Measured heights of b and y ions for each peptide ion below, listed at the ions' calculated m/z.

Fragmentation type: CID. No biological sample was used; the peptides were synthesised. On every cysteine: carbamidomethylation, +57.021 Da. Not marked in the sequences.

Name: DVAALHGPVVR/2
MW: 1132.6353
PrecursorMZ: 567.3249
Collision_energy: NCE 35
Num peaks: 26
175.119 77 y1
215.103 90 b2
274.187 15 y2
286.140 297 b3
304.164 6 b6++
332.674 201 b7++
332.698 201 y6++
357.177 384 b4
381.201 5 b8++
389.240 99 y7++
424.759 228 y8++
460.277 512 y9++
470.261 352 b5
470.309 352 y4
480.269 10 b10++
509.811 312 y10++
527.330 922 y5
607.320 335 b6
664.341 999 b7
664.389 999 y6
761.394 3 b8
777.473 319 y7
848.510 92 y8
860.462 21 b9
919.547 71 y9
959.531 102 b10

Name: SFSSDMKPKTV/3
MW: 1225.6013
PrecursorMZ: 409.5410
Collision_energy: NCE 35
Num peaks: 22
118.086 3 y1
174.118 2 y3++
219.134 12 y2
235.108 146 b2
322.140 16 b3
347.229 2 y3
352.212 348 y6++
392.171 44 b7++
409.726 2 y7++
440.697 12 b8++
444.282 41 y4
453.242 30 y8++
496.758 999 y9++
504.745 5 b9++
524.199 34 b5
555.268 18 b10++
570.292 55 y10++
572.377 9 y5
655.239 2 b6
703.417 5 y6
783.334 1 b7
818.444 2 y7

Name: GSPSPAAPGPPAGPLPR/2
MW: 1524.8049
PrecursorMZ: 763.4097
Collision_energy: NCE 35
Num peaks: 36
242.114 2 b3
272.172 11 y2
329.146 13 b4
385.256 5 y3
402.740 10 y8++
426.198 9 b5
431.251 3 y9++
479.777 41 y10++
482.309 9 y4
497.235 18 b6
515.296 24 y11++
539.330 30 y5
568.273 190 b7
599.341 295 y13++
610.367 3 y6
642.857 6 y14++
665.325 6 b8
691.383 389 y15++
707.420 13 y7
722.347 16 b9
734.899 9 y16++
804.473 50 y8
819.400 2 b10
861.494 26 y9
916.452 2 b11
958.547 999 y10
987.489 16 b12
1029.584 75 y11
1044.511 7 b13
1100.621 15 y12
1141.564 1 b14
1197.674 90 y13
1254.648 14 b15
1284.706 12 y14
1351.700 2 b16
1381.759 1 y15

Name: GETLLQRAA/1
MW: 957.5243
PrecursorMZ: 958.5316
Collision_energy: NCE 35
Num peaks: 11
288.119 9 b3
317.193 22 y3
401.203 7 b4
445.252 40 y4
514.287 36 b5
558.336 20 y5
642.346 13 b6
671.420 45 y6
772.468 999 y7
798.447 551 b7
869.484 386 b8

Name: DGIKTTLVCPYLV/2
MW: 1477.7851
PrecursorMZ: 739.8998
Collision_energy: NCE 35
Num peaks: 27
231.170 21 y2
286.140 16 b3
365.211 27 b7++
394.234 23 y3
414.235 32 b4
491.286 176 y4
494.760 144 b9++
515.282 34 b5
543.287 174 b10++
597.334 52 y10++
616.330 239 b6
624.818 270 b11++
651.317 620 y5
682.386 999 y12++
729.414 108 b7
750.385 30 y6
828.483 623 b8
863.470 51 y7
964.517 30 y8
988.513 332 b9
1065.565 29 y9
1085.566 15 b10
1193.660 10 y10
1248.629 73 b11
1306.744 5 y11
1361.713 9 b12
1363.765 16 y12

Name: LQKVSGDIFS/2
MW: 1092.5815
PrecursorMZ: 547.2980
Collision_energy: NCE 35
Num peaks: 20
242.150 261 b2
253.118 440 y2
364.701 15 b7++
366.202 47 y3
370.245 123 b3
421.243 112 b8++
469.313 267 b4
481.229 999 y4
490.756 105 y9++
494.777 739 b9++
538.251 642 y5
556.345 112 b5
613.367 56 b6
625.283 164 y6
724.351 118 y7
728.394 177 b7
841.478 817 b8
852.446 600 y8
980.505 13 y9
988.546 64 b9